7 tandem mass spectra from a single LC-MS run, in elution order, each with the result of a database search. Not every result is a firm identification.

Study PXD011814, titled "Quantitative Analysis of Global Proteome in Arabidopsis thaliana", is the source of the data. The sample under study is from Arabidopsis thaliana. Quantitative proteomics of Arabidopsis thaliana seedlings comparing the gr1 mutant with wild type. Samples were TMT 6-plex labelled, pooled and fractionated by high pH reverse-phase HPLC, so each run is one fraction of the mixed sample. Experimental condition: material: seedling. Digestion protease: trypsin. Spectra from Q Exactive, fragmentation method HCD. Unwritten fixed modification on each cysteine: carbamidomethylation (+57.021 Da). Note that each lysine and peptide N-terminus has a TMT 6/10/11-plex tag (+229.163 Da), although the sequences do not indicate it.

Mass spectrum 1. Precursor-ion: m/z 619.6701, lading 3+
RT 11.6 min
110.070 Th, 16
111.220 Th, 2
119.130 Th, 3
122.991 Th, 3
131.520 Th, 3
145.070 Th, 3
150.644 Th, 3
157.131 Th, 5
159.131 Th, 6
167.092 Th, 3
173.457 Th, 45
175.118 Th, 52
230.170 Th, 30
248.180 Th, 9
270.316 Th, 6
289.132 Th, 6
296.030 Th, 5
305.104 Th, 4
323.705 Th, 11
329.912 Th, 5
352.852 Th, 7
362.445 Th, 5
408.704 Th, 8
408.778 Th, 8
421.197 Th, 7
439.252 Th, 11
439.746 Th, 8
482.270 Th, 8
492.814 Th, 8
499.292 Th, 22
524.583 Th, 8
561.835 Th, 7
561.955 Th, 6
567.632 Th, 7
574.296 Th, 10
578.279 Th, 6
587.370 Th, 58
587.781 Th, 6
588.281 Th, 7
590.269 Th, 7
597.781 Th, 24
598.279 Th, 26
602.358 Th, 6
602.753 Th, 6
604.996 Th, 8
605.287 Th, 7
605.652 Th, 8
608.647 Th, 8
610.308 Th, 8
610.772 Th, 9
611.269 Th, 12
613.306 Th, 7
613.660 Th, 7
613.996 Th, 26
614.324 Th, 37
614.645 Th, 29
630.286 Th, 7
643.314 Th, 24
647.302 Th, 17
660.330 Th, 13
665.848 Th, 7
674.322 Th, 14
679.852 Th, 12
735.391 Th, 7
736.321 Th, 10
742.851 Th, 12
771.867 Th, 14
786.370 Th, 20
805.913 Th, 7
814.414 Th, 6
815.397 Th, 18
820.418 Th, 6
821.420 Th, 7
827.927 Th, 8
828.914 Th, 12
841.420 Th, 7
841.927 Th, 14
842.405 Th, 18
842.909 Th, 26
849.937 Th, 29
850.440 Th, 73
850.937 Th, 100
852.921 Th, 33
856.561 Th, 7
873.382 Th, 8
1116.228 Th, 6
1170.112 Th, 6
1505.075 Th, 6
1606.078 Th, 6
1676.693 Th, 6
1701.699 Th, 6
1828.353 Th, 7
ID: NTCMHQKPQVR (65%); else other (35%)
Neutral mass: 1855.988 Da
Peaks accounted for: y1 at 175.118, y4 at 499.292, y5 at 856.561, y6^2 at 492.814, b3 at 605.287, b4 at 736.321, b5 at 873.382, b7^2 at 679.852, b10^2 at 841.927, y4-NH3 at 482.270, prec-H2O^3 at 613.660, prec-NH3^3 at 613.996, Imm-H at 110.070, intact tag at 230.170

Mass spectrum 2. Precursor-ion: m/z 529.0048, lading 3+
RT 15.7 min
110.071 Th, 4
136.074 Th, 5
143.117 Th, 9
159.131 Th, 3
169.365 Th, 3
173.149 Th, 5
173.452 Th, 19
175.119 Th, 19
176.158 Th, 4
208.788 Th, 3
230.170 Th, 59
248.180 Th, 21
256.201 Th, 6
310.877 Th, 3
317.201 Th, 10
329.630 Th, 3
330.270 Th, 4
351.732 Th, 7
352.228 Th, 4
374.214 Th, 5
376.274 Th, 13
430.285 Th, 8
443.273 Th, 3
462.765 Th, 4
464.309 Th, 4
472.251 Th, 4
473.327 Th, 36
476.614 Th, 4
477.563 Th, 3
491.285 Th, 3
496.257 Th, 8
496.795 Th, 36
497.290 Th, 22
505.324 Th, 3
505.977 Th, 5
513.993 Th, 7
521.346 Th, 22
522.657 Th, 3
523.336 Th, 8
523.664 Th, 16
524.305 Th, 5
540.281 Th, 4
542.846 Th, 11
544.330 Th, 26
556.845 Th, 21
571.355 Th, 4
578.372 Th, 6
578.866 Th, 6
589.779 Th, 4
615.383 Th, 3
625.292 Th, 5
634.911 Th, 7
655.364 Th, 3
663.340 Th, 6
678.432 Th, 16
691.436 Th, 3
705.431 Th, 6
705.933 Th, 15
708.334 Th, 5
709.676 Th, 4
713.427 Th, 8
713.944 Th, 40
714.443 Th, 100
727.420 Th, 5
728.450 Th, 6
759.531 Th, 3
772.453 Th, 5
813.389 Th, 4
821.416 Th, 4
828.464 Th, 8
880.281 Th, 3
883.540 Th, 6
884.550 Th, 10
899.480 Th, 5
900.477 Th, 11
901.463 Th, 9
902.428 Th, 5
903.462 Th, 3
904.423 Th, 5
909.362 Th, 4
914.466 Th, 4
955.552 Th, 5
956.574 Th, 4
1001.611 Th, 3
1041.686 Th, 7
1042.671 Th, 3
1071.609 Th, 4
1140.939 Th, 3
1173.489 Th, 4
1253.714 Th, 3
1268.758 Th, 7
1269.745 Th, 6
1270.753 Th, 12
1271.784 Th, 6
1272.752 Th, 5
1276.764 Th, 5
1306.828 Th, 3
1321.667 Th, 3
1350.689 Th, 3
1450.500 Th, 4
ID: SLNPNKPK (65%); else other (35%)
Neutral mass: 1583.993 Da
Peaks accounted for: y1 at 376.274, y2 at 473.327, y5 at 1041.686, y5^2 at 521.346, y6^2 at 578.372, y7^2 at 634.911, b1 at 317.201, b2 at 430.285, b3 at 544.330, b6^2 at 556.845, y4-NH3^2 at 464.309, prec-NH3^3 at 523.336, intact tag at 230.170

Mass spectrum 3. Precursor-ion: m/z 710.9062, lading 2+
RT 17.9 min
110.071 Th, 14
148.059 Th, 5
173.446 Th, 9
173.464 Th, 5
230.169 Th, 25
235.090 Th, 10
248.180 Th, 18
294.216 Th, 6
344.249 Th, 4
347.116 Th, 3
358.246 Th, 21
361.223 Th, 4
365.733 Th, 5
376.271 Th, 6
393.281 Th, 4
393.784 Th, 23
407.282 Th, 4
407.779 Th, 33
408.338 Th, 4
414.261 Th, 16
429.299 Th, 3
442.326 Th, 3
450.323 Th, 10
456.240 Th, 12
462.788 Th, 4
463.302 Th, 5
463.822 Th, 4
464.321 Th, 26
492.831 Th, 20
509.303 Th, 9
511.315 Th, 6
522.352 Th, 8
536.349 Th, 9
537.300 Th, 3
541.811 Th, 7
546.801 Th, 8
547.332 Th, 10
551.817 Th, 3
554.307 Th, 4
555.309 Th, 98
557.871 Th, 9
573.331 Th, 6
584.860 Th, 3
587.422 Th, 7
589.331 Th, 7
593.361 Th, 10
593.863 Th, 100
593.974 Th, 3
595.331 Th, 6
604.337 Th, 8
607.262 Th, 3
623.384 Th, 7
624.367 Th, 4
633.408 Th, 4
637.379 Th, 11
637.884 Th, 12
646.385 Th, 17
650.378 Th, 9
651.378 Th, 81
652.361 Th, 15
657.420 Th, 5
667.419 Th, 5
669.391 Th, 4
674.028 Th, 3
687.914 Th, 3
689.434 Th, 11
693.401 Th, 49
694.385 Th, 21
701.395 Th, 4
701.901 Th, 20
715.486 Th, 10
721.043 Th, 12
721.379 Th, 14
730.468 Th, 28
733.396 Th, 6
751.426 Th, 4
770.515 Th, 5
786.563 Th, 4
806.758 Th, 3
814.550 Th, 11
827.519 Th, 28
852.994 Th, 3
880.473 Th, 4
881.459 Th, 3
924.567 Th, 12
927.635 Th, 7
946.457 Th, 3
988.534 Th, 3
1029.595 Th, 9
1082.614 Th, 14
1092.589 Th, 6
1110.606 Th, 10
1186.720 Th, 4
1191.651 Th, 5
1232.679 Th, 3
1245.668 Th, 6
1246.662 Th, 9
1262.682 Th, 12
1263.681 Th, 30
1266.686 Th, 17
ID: KQVLGSDSE (90%)
Modifications: only the fixed ones
Matched intensity: 24%
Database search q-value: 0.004
Neutral mass: 1419.798 Da
Peaks accounted for: y1 at 148.059, y2 at 235.090, y6 at 607.262, b1 at 587.422, b2 at 715.486, b3 at 814.550, b4 at 927.635, b4^2 at 464.321, b5^2 at 492.831, b6^2 at 536.349, b7 at 1186.720, b7^2 at 593.863, b8^2 at 637.379, b7-H2O^2 at 584.860, a3 at 786.563, prec-H2O^2 at 701.901, int. GSDS at 347.116, intact tag at 230.169, b8^2 isotope at 637.884

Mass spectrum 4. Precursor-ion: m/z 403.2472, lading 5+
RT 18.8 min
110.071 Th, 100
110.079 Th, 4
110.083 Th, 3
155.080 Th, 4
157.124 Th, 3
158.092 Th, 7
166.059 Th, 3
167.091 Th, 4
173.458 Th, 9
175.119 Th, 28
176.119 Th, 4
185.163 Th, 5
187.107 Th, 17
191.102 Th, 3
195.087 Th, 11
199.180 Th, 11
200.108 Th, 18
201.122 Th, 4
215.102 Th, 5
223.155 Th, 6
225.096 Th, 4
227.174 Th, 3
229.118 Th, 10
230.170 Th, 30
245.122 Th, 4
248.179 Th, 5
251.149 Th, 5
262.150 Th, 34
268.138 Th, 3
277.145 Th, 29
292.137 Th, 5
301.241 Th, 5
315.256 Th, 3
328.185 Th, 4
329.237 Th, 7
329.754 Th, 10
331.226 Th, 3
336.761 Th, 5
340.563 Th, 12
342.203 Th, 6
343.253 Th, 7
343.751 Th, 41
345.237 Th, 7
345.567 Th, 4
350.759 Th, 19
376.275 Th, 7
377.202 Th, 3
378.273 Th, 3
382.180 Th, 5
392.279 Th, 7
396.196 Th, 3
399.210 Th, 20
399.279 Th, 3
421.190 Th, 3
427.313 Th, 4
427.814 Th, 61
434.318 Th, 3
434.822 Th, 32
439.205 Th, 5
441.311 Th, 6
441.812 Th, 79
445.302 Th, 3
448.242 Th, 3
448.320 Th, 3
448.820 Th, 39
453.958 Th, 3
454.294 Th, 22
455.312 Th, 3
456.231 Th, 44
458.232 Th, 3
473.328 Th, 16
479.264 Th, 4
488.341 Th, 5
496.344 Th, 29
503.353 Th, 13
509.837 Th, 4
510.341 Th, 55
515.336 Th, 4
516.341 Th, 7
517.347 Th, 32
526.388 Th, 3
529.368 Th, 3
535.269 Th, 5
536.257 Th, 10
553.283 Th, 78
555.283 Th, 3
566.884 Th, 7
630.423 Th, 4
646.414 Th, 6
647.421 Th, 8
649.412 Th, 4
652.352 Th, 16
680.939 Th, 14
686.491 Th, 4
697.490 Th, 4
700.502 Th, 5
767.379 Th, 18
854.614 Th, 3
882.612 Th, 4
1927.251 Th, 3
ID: VKPVHLIDVPGHSR (98%)
Modifications: only the fixed ones
Matched intensity: 65%
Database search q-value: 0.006
Neutral mass: 2011.200 Da
Peaks accounted for: y1 at 175.119, y2 at 262.150, y3 at 399.210, y3^2 at 200.108, y4 at 456.231, y5 at 553.283, y5^2 at 277.145, y6 at 652.352, y7 at 767.379, b1 at 329.237, b2 at 686.491, b2^2 at 343.751, b3^2 at 392.279, b4 at 882.612, b4^2 at 441.812, b5^2 at 510.341, b5^3 at 340.563, b6^2 at 566.884, b8^2 at 680.939, b8^3 at 454.294, y1-NH3 at 158.092, y2-NH3 at 245.122, y3-NH3 at 382.180, y3-H2O^2 at 191.102, y4-NH3 at 439.205, y5-H2O at 535.269, y5-NH3 at 536.257, y5-H2O^2 at 268.138, a1 at 301.241, int. PG at 155.080, int. GH-CO at 167.091, int. DV-CO at 187.107, int. GH at 195.087, int. LI-CO at 199.180, int. ID-CO at 201.122, int. DV at 215.102, int. HL-CO at 223.155, int. HS at 225.096, int. LI at 227.174, int. ID at 229.118, int. HL at 251.149, int. PGH at 292.137, int. IDV at 328.185, int. LID at 342.203, int. HLID at 479.264, Imm-H at 110.071, intact tag at 230.170

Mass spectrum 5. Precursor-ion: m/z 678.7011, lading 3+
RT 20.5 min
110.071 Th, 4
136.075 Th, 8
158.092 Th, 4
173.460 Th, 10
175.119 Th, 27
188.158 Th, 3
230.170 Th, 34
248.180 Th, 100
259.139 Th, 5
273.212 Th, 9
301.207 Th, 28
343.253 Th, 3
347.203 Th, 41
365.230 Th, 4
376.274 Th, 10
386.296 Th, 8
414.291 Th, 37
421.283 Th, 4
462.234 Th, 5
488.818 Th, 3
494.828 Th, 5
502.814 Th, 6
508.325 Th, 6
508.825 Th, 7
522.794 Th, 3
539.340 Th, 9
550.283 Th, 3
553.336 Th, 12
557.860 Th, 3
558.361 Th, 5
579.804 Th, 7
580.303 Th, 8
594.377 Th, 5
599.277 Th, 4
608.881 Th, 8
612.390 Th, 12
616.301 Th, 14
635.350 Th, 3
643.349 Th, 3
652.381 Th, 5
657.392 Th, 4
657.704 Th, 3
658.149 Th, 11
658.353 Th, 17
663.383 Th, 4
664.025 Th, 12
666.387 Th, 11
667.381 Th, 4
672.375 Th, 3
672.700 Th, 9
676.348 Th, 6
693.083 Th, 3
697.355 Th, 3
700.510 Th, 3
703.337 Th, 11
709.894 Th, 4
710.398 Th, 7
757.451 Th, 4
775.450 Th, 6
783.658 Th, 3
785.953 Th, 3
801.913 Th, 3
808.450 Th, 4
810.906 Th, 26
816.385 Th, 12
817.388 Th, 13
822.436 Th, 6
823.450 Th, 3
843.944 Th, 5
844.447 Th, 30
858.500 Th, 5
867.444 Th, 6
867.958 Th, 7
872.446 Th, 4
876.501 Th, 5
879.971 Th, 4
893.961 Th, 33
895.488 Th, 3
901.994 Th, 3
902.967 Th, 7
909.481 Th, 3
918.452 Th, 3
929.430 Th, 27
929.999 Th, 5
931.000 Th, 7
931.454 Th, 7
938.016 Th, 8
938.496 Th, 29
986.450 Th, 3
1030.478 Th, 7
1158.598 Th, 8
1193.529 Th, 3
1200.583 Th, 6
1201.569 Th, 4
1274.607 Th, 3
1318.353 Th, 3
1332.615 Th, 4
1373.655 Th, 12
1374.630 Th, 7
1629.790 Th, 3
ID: unidentified
Neutral mass: 2033.081 Da

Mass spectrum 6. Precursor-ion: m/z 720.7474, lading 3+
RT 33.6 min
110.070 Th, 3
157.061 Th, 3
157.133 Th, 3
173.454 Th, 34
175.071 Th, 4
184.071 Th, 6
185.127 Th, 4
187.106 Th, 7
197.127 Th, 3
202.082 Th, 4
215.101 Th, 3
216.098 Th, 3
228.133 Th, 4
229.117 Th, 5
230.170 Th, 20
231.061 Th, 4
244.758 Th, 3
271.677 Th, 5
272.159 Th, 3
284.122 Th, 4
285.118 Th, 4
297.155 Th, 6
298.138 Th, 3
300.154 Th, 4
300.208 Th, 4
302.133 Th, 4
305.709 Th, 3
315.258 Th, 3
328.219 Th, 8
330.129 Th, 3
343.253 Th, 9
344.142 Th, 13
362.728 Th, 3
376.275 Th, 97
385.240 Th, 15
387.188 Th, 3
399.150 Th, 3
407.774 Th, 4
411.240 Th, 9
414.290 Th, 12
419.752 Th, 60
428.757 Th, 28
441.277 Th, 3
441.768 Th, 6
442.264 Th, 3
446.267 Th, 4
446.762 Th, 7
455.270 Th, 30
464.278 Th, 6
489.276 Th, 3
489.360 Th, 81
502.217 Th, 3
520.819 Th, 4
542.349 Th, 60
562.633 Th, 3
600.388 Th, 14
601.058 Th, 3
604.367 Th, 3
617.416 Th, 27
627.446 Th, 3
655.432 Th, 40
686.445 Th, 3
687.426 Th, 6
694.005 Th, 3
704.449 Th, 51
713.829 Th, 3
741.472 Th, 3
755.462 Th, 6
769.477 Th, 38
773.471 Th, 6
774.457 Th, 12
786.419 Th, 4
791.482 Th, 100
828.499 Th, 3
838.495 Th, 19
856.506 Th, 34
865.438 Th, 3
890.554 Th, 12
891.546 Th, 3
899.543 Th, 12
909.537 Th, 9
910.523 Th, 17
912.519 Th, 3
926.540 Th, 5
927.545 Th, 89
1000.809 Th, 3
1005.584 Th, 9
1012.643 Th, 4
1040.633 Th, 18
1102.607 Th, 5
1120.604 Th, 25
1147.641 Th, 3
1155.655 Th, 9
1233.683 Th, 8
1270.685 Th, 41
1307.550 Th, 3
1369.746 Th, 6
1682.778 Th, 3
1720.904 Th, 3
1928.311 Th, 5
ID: IAQLNSAIDDVSSQLK (99%)
Modifications: only the fixed ones
Matched intensity: 72%
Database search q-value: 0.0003
Neutral mass: 2159.220 Da
Peaks accounted for: y1 at 376.275, y2 at 489.360, y3 at 617.416, y4 at 704.449, y5 at 791.482, y6 at 890.554, y7 at 1005.584, y8 at 1120.604, y9 at 1233.683, b1 at 343.253, b2 at 414.290, b3 at 542.349, b4 at 655.432, b5 at 769.477, b6 at 856.506, b7 at 927.545, b8 at 1040.633, b9 at 1155.655, b10 at 1270.685, b11 at 1369.746, y3-NH3 at 600.388, y4-H2O at 686.445, y4-NH3 at 687.426, y5-H2O at 773.471, y5-NH3 at 774.457, b6-H2O at 838.495, b7-H2O at 909.537, b7-NH3 at 910.523, a1 at 315.258, int. SS-H2O at 157.061, int. AI-CO at 157.133, int. SS at 175.071, int. NS-H2O at 184.071, int. AI at 185.127, int. VS at 187.106, int. NS at 202.082, int. DV at 215.101, int. SQ at 216.098, int. LN at 228.133, int. ID at 229.117, int. DD at 231.061, int. SAI at 272.159, int. DVS-H2O at 284.122, int. AID at 300.154, int. DVS at 302.133, int. DDV at 330.129, int. SAID at 387.188, intact tag at 230.170

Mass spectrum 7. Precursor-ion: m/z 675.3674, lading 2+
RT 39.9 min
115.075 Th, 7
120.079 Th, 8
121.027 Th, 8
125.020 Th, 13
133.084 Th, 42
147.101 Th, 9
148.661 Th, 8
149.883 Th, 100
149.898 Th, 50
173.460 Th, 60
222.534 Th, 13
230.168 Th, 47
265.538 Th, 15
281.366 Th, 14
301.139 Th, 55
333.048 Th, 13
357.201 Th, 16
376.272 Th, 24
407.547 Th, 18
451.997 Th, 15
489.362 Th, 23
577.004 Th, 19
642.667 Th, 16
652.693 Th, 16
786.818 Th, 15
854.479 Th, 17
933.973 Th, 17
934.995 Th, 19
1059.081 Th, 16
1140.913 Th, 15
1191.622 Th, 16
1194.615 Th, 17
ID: unidentified
Neutral mass: 1348.720 Da